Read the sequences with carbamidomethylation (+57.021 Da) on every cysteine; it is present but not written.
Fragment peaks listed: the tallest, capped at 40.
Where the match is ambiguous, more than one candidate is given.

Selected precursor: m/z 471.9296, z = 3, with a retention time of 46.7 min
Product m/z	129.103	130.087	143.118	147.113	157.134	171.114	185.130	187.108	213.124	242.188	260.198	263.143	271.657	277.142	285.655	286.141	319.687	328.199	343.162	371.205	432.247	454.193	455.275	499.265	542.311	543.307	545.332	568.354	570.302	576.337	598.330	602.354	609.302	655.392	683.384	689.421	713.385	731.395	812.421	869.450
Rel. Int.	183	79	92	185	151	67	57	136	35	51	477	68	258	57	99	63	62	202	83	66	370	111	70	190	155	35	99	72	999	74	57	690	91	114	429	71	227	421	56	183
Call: QNKQALEGLGDLK (99%)
Modifications: none; Matched intensity: 84%; Bonds covered: 9 of 12
Annotated peaks: y1-H2O (129.103); y1-NH3 (130.087); internal-GL-CO (143.118); y1 (147.113); internal-AL-CO (157.134); internal-GL (171.114); internal-AL (185.130); y2-H2O (242.188); y2 (260.198); b5-NH3++ (277.142); b5++ (285.655); internal-LGD (286.141); internal-KQA (328.199); internal-GLGD (343.162); b3 (371.205); y4 (432.247); b4 (499.265); a5 (542.311); y5 (545.332); b5 (570.302); y6 (602.354); a6 (655.392); b6 (683.384); y7-H2O (713.385); y7 (731.395); b7 (812.421); b8 (869.450)

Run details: Biological source: Homo sapiens. Ion dissociation was performed by HCD.